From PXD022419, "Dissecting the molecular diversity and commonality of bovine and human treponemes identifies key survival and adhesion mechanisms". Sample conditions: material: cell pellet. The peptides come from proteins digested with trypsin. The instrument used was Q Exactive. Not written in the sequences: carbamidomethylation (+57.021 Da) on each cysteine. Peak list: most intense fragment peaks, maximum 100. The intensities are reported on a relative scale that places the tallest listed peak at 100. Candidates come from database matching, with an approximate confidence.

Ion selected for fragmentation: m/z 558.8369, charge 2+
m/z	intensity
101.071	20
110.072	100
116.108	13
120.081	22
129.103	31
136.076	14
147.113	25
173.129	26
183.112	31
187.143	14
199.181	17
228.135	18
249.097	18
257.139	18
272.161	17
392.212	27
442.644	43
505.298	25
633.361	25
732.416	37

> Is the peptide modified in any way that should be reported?
No reportable modification.

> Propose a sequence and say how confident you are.
LSALVQIGSTK
Probability correct: 99%
Other candidates: -

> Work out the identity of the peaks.
101.07 (imm. Q); 129.10 (y1-H2O); 147.11 (y1); 173.13 (a2); 183.11 (b2-H2O); 272.16 (b3); 392.21 (y4); 505.30 (y5); 633.36 (y6); 732.42 (y7)